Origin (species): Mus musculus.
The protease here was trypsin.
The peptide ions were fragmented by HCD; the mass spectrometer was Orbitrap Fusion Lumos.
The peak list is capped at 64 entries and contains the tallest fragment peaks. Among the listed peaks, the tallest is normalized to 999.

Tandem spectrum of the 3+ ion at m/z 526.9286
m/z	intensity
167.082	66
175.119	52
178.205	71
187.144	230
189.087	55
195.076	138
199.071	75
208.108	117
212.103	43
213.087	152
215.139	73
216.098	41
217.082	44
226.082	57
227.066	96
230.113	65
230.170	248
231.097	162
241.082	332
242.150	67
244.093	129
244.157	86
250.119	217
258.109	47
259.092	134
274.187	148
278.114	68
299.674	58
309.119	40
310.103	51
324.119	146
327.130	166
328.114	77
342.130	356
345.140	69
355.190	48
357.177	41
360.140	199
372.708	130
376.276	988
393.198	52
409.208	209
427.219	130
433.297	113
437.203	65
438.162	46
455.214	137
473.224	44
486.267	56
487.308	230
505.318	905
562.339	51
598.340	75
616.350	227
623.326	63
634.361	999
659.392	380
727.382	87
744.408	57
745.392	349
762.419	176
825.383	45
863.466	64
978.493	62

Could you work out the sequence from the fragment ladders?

Neutral precursor mass: 1577.764 Da, from m/z 526.9286 at charge 3+.

y ladder from the C-terminus, baseline water + proton = 19.018:
y1 376.276: +357.258 = K(+229.16)
y2 505.318: +129.042 = E
y3 634.361: +129.043 = E
y4 762.419: +128.058 = Q
y5 863.466: +101.047 = T
y6 978.493: +115.027 = D
Spacing between the final y ion and MH+: 600.28 = a gap of unknown composition

Take a proton (1.007) as the start and read the b series from the N-terminus:
b2 259.092: +258.085 = tentatively E + E
b3 360.140: +101.048 = T
b4 473.224: +113.084 = L/I

The complement of y 978.493 lies 128.06 from b 473.224: Q

These steps get as far as (258.085 Da)TLQDTQEEK(tmt), leaving the gaps open. Each L may be isoleucine.

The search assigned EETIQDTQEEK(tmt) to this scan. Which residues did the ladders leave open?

The gap of 258.085 is EE, calculated 258.085.
Total: 1577.762 Da calculated, 1577.764 Da from the precursor.

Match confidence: 99%
Peak annotations:
int TI-CO 187.144
int DT-CO 189.087
int DT-H2O 199.071
int TQ-H2O 212.103
int TI 215.139
int QD-CO 216.098
int DT 217.082
int TQ 230.113
tag ion 230.170
a2 231.097
b2-H2O 241.082
int IQ 242.150
int QD 244.093
y2-H2O(2+) 244.157
int QE 258.109
b2 259.092
int QDT-H2O 327.130
b3-H2O 342.130
int QDT 345.140
int IQD 357.177
b3 360.140
y4-H2O(2+) 372.708
y1 376.276
b4-H2O 455.214
b4 473.224
y2-H2O 487.308
y2 505.318
y3-H2O 616.350
y3 634.361
y4-H2O 744.408
y4-NH3 745.392
y4 762.419
y5 863.466
y6 978.493